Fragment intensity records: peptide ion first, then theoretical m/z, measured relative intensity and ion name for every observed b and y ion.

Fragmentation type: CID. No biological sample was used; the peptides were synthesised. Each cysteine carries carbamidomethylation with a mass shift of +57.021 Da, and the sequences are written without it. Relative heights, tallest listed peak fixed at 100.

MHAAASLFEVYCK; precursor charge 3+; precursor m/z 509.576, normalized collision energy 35
1258.614 1 [y11], 1057.514 1 [b10], 958.470 14 [y7], 958.445 14 [b9], 845.386 20 [y6], 829.403 15 [b8], 698.340 57 [y12^2], 698.318 57 [y5]
690.807 36 [b12^2], 682.334 50 [b7], 629.810 1 [y11^2], 610.792 9 [b11^2], 594.292 1 [y10^2], 569.275 66 [y4], 569.250 66 [b6], 529.260 74 [b10^2]
523.255 1 [y8^2], 482.218 16 [b5], 479.739 75 [y7^2], 479.726 75 [b9^2], 470.207 100 [y3], 423.197 58 [y6^2], 415.205 49 [b8^2], 349.663 15 [y5^2]
341.671 15 [b7^2], 307.143 10 [y2], 285.141 6 [y4^2], 285.129 6 [b6^2], 269.107 1 [b2], 147.113 1 [y1]

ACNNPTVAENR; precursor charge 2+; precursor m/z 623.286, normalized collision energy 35
1174.527 1 [y10], 1071.452 1 [b10], 1014.496 16 [y9], 957.409 4 [b9], 900.453 10 [y8], 828.367 3 [b8], 786.410 100 [y7], 757.330 11 [b7]
689.358 4 [y6], 658.261 2 [b6], 588.310 10 [y5], 587.767 3 [y10^2], 557.214 1 [b5], 507.752 2 [y9^2], 489.242 45 [y4], 460.161 36 [b4]
450.730 1 [y8^2], 418.204 9 [y3], 393.709 2 [y7^2], 346.118 3 [b3], 345.182 2 [y6^2], 289.162 7 [y2], 232.075 9 [b2], 175.119 1 [y1]

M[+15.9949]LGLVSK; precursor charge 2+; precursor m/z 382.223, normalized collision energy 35
617.333 4 [b6], 616.403 12 [y6], 530.301 8 [b5], 503.319 100 [y5], 446.297 5 [y4], 431.232 5 [b4], 333.213 11 [y3], 318.148 6 [b3]
308.705 1 [y6^2], 261.127 27 [b2], 234.145 23 [y2], 223.652 1 [y4^2], 147.113 4 [y1]

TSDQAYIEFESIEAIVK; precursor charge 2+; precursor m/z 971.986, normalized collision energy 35
1796.859 5 [b16], 1754.885 1 [y15], 1697.791 5 [b15], 1639.858 1 [y14], 1584.706 4 [b14], 1513.669 6 [b13], 1511.799 13 [y13], 1440.762 44 [y12]
1384.627 4 [b12], 1277.699 66 [y11], 1271.543 4 [b11], 1184.511 10 [b10], 1164.615 100 [y10], 1055.468 7 [b9], 1035.572 47 [y9], 921.462 1 [y16^2]
908.400 17 [b8], 888.504 19 [y8], 877.946 3 [y15^2], 820.432 2 [y14^2], 779.357 20 [b7], 759.461 24 [y7], 756.403 1 [y13^2], 672.429 6 [y6]
666.273 13 [b6], 639.353 1 [y11^2], 582.811 1 [y10^2], 559.345 9 [y5], 518.290 2 [y9^2], 503.210 6 [b5], 444.755 1 [y8^2], 432.173 3 [b4]
430.302 8 [y4], 359.265 3 [y3], 304.114 1 [b3]

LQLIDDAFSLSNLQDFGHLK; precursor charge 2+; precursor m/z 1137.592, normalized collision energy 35
1919.950 1 [y17], 1877.928 1 [b17], 1820.906 2 [b16], 1806.866 17 [y16], 1691.839 11 [y15], 1673.838 8 [b15], 1576.812 28 [y14], 1558.811 7 [b14]
1505.775 41 [y13], 1430.753 13 [b13], 1358.706 84 [y12], 1317.668 10 [b12], 1271.674 40 [y11], 1203.626 12 [b11], 1158.590 100 [y10], 1116.594 55 [b10]
1071.558 53 [y9], 1017.021 8 [y18^2], 1007.997 13 [b18^2], 1003.509 24 [b9], 957.515 28 [y8], 916.477 20 [b8], 903.936 8 [y16^2], 846.423 18 [y15^2]
844.431 29 [y7], 769.409 18 [b7], 753.391 4 [y13^2], 716.373 34 [y6], 698.372 20 [b6], 679.857 1 [y12^2], 636.341 4 [y11^2], 601.346 52 [y5]
583.345 12 [b5], 468.318 7 [b4], 454.277 20 [y4], 397.256 8 [y3], 355.234 13 [b3]

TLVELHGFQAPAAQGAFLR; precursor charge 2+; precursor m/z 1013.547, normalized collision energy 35
1925.039 1 [y18], 1851.975 5 [b18], 1811.955 1 [y17], 1738.891 3 [b17], 1712.887 2 [y16], 1591.823 4 [b16], 1583.844 4 [y15], 1520.786 1 [b15]
1470.760 39 [y14], 1463.764 6 [b14], 1335.706 7 [b13], 1333.701 100 [y13], 1276.680 19 [y12], 1264.668 4 [b12], 1193.631 1 [b11], 1129.611 30 [y11]
1096.579 37 [b10], 1025.542 14 [b9], 1001.553 30 [y10], 963.023 2 [y18^2], 930.516 71 [y9], 926.491 2 [b18^2], 906.481 11 [y17^2], 897.483 17 [b8]
869.949 5 [b17^2], 856.947 6 [y16^2], 833.463 3 [y8], 796.415 1 [b16^2], 792.426 14 [y15^2], 762.426 6 [y7], 760.896 1 [b15^2], 750.414 8 [b7]
735.884 26 [y14^2], 732.386 3 [b14^2], 693.393 17 [b6], 691.389 6 [y6], 668.356 1 [b13^2], 667.354 1 [y13^2], 638.844 1 [y12^2], 597.319 1 [b11^2]
565.309 1 [y11^2], 563.330 6 [y5], 556.334 3 [b5], 548.793 1 [b10^2], 513.274 1 [b9^2], 506.309 1 [y4], 501.280 1 [y10^2], 443.250 4 [b4]
435.271 2 [y3], 314.207 1 [b3], 288.203 1 [y2]

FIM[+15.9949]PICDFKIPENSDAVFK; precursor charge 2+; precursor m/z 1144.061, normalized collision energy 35
1993.940 3 [b17], 1894.871 1 [b16], 1879.926 13 [y16], 1823.834 5 [b15], 1782.873 1 [y15], 1708.807 1 [b14], 1669.789 8 [y14], 1621.775 1 [b13]
1509.758 6 [y13], 1507.732 2 [b12], 1394.731 26 [y12], 1378.690 1 [b11], 1281.637 41 [b10], 1247.663 8 [y11], 1168.553 6 [b9], 1119.568 22 [y10]
1071.008 3 [b18^2], 1040.458 6 [b8], 1006.484 100 [y9], 997.474 4 [b17^2], 947.939 3 [b16^2], 940.467 44 [y16^2], 912.421 1 [b15^2], 909.431 2 [y8]
893.390 8 [b7], 854.907 1 [b14^2], 835.398 3 [y14^2], 811.391 1 [b13^2], 780.389 7 [y7], 778.363 2 [b6], 755.383 1 [y13^2], 754.370 1 [b12^2]
697.869 1 [y12^2], 666.346 2 [y6], 641.322 1 [b10^2], 624.335 1 [y11^2], 618.332 2 [b5], 579.314 2 [y5], 560.288 1 [y10^2], 505.248 1 [b4]
503.746 1 [y9^2], 464.287 8 [y4], 408.195 4 [b3], 393.250 1 [y3]

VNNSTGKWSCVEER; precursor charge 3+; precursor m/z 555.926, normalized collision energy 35
1362.611 1 [b12], 1251.579 1 [y10], 1150.531 1 [y9], 1134.500 1 [b10], 1093.510 1 [y8], 974.469 1 [b9], 965.415 4 [y7], 887.437 3 [b8]
783.852 44 [y13^2], 779.335 9 [y6], 726.830 100 [y12^2], 701.358 3 [b7], 692.303 15 [y5], 681.809 4 [b12^2], 669.809 36 [y11^2], 617.288 4 [b11^2]
573.263 1 [b6], 547.258 11 [y8^2], 532.273 27 [y4], 516.241 4 [b5], 487.738 4 [b9^2], 433.204 18 [y3], 415.194 8 [b4], 390.171 5 [y6^2]
351.182 1 [b7^2], 328.162 6 [b3], 304.162 9 [y2], 266.640 1 [y4^2], 217.106 1 [y3^2], 214.119 18 [b2], 175.119 1 [y1]

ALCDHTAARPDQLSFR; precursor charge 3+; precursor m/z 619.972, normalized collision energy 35
1208.548 1 [b11], 1160.617 1 [y10], 1093.521 1 [b10], 1018.543 1 [y8], 996.468 1 [b9], 862.442 10 [y7], 842.399 3 [b15^2], 840.367 2 [b8]
837.394 100 [y14^2], 769.330 5 [b7], 768.865 5 [b14^2], 765.389 1 [y6], 757.379 43 [y13^2], 725.349 2 [b13^2], 699.865 50 [y12^2], 698.293 4 [b6]
668.807 3 [b12^2], 650.362 24 [y5], 631.336 28 [y11^2], 604.777 27 [b11^2], 597.245 13 [b5], 580.812 19 [y10^2], 547.264 6 [b10^2], 545.294 8 [y9^2]
522.303 2 [y4], 460.186 4 [b4], 431.725 4 [y7^2], 420.687 2 [b8^2], 409.219 1 [y3], 385.169 1 [b7^2], 383.198 1 [y6^2], 345.159 4 [b3]
322.187 1 [y2], 299.126 1 [b5^2], 185.128 2 [b2], 175.119 1 [y1]

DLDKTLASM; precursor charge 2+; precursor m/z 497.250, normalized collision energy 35
878.465 1 [y8], 844.441 55 [b8], 765.381 100 [y7], 757.409 84 [b7], 686.372 34 [b6], 650.354 19 [y6], 573.288 11 [b5], 522.259 9 [y5]
472.240 10 [b4], 422.724 25 [b8^2], 421.212 14 [y4], 383.194 5 [y7^2], 379.208 12 [b7^2], 344.145 15 [b3], 308.127 16 [y3], 287.148 7 [b5^2]
237.090 46 [y2], 236.624 1 [b4^2], 229.118 34 [b2], 150.058 23 [y1]